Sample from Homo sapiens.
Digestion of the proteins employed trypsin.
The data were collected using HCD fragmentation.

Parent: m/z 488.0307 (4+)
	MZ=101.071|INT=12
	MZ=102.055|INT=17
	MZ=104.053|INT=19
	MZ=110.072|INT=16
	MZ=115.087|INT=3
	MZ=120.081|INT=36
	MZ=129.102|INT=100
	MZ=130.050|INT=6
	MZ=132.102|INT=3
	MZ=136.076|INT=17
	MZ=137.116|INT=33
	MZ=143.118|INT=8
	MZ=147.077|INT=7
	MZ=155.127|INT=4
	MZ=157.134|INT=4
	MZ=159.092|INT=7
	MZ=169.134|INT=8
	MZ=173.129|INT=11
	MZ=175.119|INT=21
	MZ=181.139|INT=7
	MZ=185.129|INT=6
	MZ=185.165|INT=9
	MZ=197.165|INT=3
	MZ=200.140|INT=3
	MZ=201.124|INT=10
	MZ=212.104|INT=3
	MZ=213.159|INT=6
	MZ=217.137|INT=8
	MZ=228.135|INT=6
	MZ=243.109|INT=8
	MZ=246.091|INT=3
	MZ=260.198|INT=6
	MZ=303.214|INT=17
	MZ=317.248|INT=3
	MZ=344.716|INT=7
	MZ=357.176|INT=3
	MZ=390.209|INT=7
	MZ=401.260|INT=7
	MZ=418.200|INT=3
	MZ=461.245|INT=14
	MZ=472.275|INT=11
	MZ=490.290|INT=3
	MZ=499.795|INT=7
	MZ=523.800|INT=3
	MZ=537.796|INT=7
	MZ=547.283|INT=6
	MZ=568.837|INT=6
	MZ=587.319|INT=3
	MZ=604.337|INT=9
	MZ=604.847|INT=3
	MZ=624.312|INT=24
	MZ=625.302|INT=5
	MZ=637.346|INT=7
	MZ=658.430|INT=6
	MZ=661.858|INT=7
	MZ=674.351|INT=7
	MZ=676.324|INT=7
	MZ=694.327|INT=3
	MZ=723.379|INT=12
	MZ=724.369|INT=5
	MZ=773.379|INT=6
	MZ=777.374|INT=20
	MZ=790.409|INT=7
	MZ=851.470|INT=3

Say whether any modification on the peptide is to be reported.
The answer is yes: deamidation on N6.

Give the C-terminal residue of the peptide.
Arginine, i.e. R.

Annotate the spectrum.
175.12 = y1 +R | 390.21 = y3 +SQ | 461.25 = y4 +A | 624.31 = y5 +Y | 723.38 = y6 +V | 851.47 = y7 +K | 490.29 = y8 2+ +K | 604.34 = y10 2+ +DI | 661.86 = y11 2+ +N[+0.9840] | 790.41 = y13 2+ +AW | 101.07 = immonium Q | 136.08 = immonium Y | 159.09 = immonium W

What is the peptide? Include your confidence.
KLKAWN[+0.9840]DIKKVYASQR (firm)

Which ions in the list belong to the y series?
y1, y3, y4, y5, y6, y7, y8, y10, y11 and y13.

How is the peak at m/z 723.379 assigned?
m/z 723.379 corresponds to y6, i.e. the last 6 residues (VYASQR), charge 1+.

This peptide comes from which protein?
Large ribosomal subunit protein uL4 (RPL4, P36578), residues 173 to 188.

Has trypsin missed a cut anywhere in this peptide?
Number missed: 4, directly after K1, K3, K9 and K10.